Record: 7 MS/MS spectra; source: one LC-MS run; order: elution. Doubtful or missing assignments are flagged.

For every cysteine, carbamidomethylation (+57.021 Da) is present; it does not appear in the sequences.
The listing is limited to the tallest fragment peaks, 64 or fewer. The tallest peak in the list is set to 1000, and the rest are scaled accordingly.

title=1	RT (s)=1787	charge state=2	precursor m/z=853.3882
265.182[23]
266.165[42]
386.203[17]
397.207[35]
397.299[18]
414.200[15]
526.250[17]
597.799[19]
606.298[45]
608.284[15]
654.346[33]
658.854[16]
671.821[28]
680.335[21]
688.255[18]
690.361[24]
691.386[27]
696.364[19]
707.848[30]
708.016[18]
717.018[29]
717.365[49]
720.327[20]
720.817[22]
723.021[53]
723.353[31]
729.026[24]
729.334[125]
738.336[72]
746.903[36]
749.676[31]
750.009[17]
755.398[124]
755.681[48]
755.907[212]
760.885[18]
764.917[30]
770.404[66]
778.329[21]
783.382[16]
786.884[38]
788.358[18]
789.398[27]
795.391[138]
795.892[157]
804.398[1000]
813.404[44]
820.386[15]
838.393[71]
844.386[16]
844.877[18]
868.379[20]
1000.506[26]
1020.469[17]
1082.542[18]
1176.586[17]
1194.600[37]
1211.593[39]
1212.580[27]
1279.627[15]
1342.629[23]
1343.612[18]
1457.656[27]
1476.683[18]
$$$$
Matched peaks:
m/z 804.398: prec-H3PO4^2+
m/z 729.334: b14-H3PO4^2+
m/z 838.393: y7
m/z 770.404: b8-H3PO4
m/z 717.365: y13-H3PO4^2+
m/z 606.298: b12-H3PO4^2+
m/z 266.165: y2
m/z 1211.593: b12-H3PO4
m/z 1194.600: y10
m/z 397.207: y3
m/z 654.346: y11^2+
m/z 671.821: b13-H3PO4^2+
m/z 1457.656: b14-H3PO4
m/z 1000.506: y8
m/z 1342.629: b13-H3PO4
m/z 720.817: b13^2+
m/z 778.329: b14^2+
m/z 868.379: b8
m/z 597.799: y10^2+
m/z 688.255: b7-H2O
m/z 760.885: y14-H3PO4^2+
m/z 1082.542: b11-H3PO4
m/z 844.877: prec-NH3^2+
m/z 1176.586: y10-H2O
m/z 526.250: y4
m/z 844.386: prec-H2O^2+
m/z 608.284: b7-H3PO4
m/z 414.200: b5-H3PO4
m/z 820.386: y7-H2O
Peptide call: SSGS(+79.97)LGHR(+6.02)PSQEMDK(+4.03)
Posterior probability: 95%
Residues the ladder does not order: S1-S4, G6-H7, P9-Q11

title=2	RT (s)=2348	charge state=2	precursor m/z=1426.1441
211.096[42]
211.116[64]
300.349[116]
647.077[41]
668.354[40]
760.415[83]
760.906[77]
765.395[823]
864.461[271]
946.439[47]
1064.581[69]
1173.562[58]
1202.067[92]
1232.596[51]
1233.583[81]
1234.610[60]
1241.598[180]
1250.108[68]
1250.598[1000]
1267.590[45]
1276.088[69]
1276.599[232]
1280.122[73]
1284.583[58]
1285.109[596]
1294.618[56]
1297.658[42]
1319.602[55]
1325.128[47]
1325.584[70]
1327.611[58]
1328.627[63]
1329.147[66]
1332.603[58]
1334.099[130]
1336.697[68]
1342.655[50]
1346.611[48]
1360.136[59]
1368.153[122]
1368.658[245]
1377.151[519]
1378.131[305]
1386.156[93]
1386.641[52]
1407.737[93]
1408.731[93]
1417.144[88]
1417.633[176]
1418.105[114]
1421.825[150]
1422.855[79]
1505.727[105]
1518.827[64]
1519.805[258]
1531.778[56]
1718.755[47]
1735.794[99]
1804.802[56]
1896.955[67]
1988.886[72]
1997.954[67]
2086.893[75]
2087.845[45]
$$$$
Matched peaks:
m/z 1250.598: y25^2+
m/z 765.395: y7
m/z 1285.109: y26-H2O^2+
m/z 1377.151: prec-H3PO4^2+
m/z 864.461: y8
m/z 1241.598: y25-H2O^2+
m/z 1417.633: prec-NH3^2+
m/z 1407.737: y14
m/z 1408.731: y14 M+1
m/z 1202.067: y24^2+
m/z 1417.144: prec-H2O^2+
m/z 2086.893: b21
m/z 1988.886: b21-H3PO4
m/z 1064.581: y10
m/z 1336.697: y13
m/z 1997.954: y20
m/z 1173.562: y23^2+
m/z 1342.655: y27^2+
m/z 668.354: y6
Peptide call: S(+79.97)PSPGPNHTSNSSNASNATVVPQNSSAR(+6.02)
Posterior probability: 50%
Competing matches: SPS(+79.97)PGPNHTSNSSNASNATVVPQNSSAR(+6.02), probability 40%
Positional isomers that this scan does not fully resolve.

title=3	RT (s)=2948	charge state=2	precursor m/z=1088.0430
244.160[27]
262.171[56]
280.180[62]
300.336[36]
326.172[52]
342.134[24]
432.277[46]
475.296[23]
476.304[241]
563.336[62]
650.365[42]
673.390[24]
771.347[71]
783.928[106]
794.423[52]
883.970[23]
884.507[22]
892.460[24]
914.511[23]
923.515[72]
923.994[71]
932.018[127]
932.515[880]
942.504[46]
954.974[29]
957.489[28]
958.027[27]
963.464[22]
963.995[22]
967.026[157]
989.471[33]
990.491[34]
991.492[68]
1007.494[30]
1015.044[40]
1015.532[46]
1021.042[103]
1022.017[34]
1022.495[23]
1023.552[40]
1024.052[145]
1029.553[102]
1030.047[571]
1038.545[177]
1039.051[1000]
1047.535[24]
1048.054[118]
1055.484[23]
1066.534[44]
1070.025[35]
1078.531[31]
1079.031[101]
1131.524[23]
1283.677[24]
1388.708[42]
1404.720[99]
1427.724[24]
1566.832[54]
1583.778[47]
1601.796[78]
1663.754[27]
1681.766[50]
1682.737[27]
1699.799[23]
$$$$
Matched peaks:
m/z 1039.051: prec-H3PO4^2+
m/z 932.515: y18^2+
m/z 476.304: y4
m/z 967.026: y19-H3PO4^2+
m/z 783.928: y15^2+
m/z 1079.031: prec-H2O^2+
m/z 1404.720: y14
m/z 1601.796: b17-H3PO4
m/z 923.515: y18-H2O^2+
m/z 771.347: b7
m/z 923.994: y18-NH3^2+
m/z 991.492: y10-H2O
m/z 563.336: y5
m/z 280.180: y2
m/z 262.171: y2-H2O
m/z 1566.832: y15
m/z 794.423: y8
m/z 326.172: internal PVE
m/z 1681.766: b17-H2O
m/z 1066.534: y11
m/z 650.365: y6
m/z 1007.494: y19-NH3^2+
m/z 1682.737: b17-NH3
m/z 1283.677: b13-H3PO4
m/z 1427.724: b15-H3PO4
m/z 1699.799: b17
m/z 883.970: y17^2+
m/z 963.995: b20-H3PO4^2+
m/z 963.464: b9-H2O
Peptide call: GSS(+79.97)PSIR(+6.02)PIQGSQGSSSPVEK(+4.03)
Posterior probability: 95%
Residues the ladder does not order: G1-S3, S5-I6, P8-Q10, G11-Q13, G14-S15, P18-V19, E20-K21

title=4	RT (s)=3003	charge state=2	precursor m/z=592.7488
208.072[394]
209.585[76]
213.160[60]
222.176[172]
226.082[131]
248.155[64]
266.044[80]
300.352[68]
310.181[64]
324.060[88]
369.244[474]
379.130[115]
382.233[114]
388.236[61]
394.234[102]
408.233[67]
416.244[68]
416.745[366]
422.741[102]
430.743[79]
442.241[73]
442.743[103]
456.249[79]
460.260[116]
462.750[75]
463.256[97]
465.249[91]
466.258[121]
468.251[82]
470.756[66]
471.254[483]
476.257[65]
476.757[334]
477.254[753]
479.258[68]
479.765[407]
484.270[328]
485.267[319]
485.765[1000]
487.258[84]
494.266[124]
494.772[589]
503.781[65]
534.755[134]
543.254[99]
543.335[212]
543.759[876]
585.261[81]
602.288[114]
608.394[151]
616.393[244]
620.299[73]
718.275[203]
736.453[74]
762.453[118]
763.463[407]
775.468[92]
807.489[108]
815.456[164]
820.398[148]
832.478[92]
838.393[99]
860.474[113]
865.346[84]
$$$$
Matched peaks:
m/z 543.759: prec-H3PO4^2+
m/z 369.244: y3
m/z 763.463: y6
m/z 416.745: y7-H3PO4^2+
m/z 484.270: y4
m/z 616.393: y5
m/z 718.275: b6-H3PO4
m/z 222.176: y2
m/z 466.258: y4-H2O
m/z 460.260: y8-H3PO4^2+
m/z 382.233: y6^2+
m/z 832.478: y7-H3PO4
m/z 324.060: b3-H3PO4
m/z 865.346: b7-H3PO4
Peptide call: S(+79.97)SS(+79.97)FK(+4.03)DFAK(+4.03)
Posterior probability: 85%
Competing matches: S(+79.97)S(+79.97)SFK(+4.03)DFAK(+4.03), probability 5%; SS(+79.97)S(+79.97)FK(+4.03)DFAK(+4.03), probability 5%
Positional isomers that this scan does not fully resolve.
Residues the ladder does not order: S1-S3, A8-K9

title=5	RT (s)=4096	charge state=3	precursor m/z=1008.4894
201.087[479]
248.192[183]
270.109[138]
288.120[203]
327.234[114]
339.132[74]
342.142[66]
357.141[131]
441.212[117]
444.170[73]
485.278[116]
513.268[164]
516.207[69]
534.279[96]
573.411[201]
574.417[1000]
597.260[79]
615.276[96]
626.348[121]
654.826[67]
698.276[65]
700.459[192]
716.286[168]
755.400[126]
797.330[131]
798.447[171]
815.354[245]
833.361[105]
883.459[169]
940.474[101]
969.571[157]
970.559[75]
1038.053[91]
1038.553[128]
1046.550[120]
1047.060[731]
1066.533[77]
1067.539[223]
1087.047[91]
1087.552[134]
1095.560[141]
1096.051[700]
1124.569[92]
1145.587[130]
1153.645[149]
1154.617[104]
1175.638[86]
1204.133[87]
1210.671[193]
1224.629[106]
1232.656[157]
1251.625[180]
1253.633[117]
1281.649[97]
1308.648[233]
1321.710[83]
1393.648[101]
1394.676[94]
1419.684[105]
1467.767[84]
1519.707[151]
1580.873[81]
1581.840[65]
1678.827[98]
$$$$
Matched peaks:
m/z 574.417: y5
m/z 1047.060: y22-H3PO4^2+
m/z 1096.051: y22^2+
m/z 201.087: b2
m/z 815.354: b10-H2O
m/z 1308.648: y13
m/z 1067.539: y10
m/z 288.120: b3
m/z 1210.671: y13-H3PO4
m/z 700.459: y7-H3PO4
m/z 248.192: y2
m/z 1251.625: y12
m/z 798.447: y7
m/z 716.286: b9-H2O
m/z 513.268: internal PSSAGI
m/z 969.571: y10-H3PO4
m/z 1232.656: y27-H3PO4^2+
m/z 1153.645: y12-H3PO4
m/z 270.109: b3-H2O
m/z 1087.552: y22-H2O^2+ M+1
m/z 357.141: b4-H2O
m/z 1145.587: y23^2+
m/z 327.234: internal PPK(+4.03)
m/z 1224.629: y25^2+
m/z 833.361: b10
m/z 1419.684: y14-NH3
m/z 1678.827: y16
m/z 1281.649: y27^2+
m/z 534.279: y10^2+
m/z 1087.047: y22-H2O^2+
m/z 1204.133: y26-H3PO4^2+
m/z 1175.638: y25-H3PO4^2+
m/z 1467.767: y15-H3PO4
m/z 444.170: b5-H2O
m/z 654.826: y13^2+
Peptide call: AESSSGGGTVPSSAGILEQGPSPGDGS(+79.97)PPK(+4.03)PK(+4.03)
Posterior probability: 90%
Residues the ladder does not order: A1-E2, G8-T9, P11-I16, L17-Q19, P21-S22, P23-D25, G26-S27, P28-K30, P31-K32

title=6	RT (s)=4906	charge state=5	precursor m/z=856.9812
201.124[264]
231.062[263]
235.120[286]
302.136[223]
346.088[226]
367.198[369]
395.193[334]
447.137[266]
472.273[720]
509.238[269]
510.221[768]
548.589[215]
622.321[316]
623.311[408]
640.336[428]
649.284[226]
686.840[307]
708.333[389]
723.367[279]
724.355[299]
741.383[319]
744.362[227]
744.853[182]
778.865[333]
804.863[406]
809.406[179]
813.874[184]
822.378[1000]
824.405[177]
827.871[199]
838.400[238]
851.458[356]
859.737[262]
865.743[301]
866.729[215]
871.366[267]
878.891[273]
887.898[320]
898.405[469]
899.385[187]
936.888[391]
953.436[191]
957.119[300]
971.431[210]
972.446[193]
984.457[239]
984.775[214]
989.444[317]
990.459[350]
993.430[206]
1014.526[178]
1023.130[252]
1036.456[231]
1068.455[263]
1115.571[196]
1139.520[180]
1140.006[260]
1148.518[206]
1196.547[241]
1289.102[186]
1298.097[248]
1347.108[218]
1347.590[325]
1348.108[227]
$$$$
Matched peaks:
m/z 822.378: y14-H3PO4^2+
m/z 510.221: b5-NH3
m/z 472.273: y4
m/z 898.405: y23^3+
m/z 640.336: b6
m/z 623.311: b6-NH3
m/z 936.888: y15^2+
m/z 851.458: y7
m/z 395.193: b4-NH3
m/z 778.865: y13-H3PO4^2+
m/z 887.898: y15-H3PO4^2+
m/z 741.383: b7
m/z 989.444: y26^3+
m/z 622.321: b6-H2O
m/z 686.840: y11^2+
m/z 724.355: b7-NH3
m/z 235.120: internal PH
m/z 723.367: b7-H2O
m/z 509.238: b5-H2O
m/z 871.366: y14^2+
m/z 447.137: internal TDDD
m/z 201.124: internal IS
m/z 1068.455: b10-H2O
m/z 231.062: internal DD
m/z 1140.006: b22-NH3^2+
m/z 1023.130: y27^3+
m/z 1298.097: y23-H3PO4^2+
m/z 1196.547: b23-NH3^2+
m/z 838.400: b8-H2O
m/z 744.362: y12^2+
m/z 346.088: internal DDD
m/z 302.136: internal SVD
m/z 1347.108: y23^2+
m/z 971.431: b9
m/z 993.430: y16^2+
m/z 1148.518: b22^2+
m/z 1115.571: y9
m/z 953.436: b9-H2O
m/z 1139.520: b22-H2O^2+
m/z 1014.526: y8
Peptide call: QPSVDLTDDDQTSSVPHSAISDIMSS(+79.97)DQETYSCK(+4.03)PHGR(+6.02)
Posterior probability: 80%
Competing matches: QPSVDLTDDDQTSSVPHSAISDIMS(+79.97)SDQETYSCK(+4.03)PHGR(+6.02), probability 5%
Positional isomers that this scan does not fully resolve.

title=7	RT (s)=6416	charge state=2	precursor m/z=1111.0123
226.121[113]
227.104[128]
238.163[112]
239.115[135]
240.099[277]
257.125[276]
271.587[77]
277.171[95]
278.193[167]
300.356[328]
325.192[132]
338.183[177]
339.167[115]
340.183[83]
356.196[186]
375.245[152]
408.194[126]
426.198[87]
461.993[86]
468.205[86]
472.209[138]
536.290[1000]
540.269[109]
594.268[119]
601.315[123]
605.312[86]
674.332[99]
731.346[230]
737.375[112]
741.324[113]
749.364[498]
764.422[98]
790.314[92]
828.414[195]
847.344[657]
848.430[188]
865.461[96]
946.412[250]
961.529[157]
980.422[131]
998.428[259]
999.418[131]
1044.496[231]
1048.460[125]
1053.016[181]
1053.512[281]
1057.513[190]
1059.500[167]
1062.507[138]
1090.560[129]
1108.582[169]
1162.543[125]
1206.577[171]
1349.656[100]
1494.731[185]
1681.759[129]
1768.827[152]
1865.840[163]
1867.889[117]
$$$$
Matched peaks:
m/z 536.290: y6
m/z 847.344: y9
m/z 749.364: y9-H3PO4
m/z 240.099: b2-NH3
m/z 257.125: b2
m/z 998.428: b8-NH3
m/z 946.412: y10
m/z 848.430: y10-H3PO4
m/z 356.196: b3
m/z 1494.731: y15-H3PO4
m/z 338.183: b3-H2O
m/z 1206.577: y12
m/z 1108.582: y12-H3PO4
m/z 1059.500: y11
m/z 1865.840: y17
m/z 961.529: y11-H3PO4
m/z 239.115: b2-H2O
m/z 325.192: y3
m/z 1162.543: b9
m/z 339.167: b3-NH3
m/z 741.324: b6-NH3
m/z 238.163: y2
m/z 790.314: y8
m/z 426.198: b4-NH3
m/z 605.312: y7-H3PO4
Peptide call: QQVSWEQEFLVGSS(+79.97)PGGSGR(+6.02)
Posterior probability: 98%
Residues the ladder does not order: S4-E8, S13-S14, P15-G17, G19-R20

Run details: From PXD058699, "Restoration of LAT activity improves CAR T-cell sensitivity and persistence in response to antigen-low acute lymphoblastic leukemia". Sample origin: Homo sapiens. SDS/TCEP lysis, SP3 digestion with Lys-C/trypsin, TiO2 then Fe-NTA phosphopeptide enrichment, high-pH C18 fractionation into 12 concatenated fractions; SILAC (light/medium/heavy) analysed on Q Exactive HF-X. The sample: strain: Jurkat (CD22BBz CAR clone) co-incubated with NALM6; material: cells; time: 15 min co-incubation; extract: phosphopeptides (TiO2 and Fe-NTA enrichment); fraction: high pH fraction 11. Cleavage enzyme: trypsin. How were the spectra acquired? On Q Exactive HF-X, using HCD.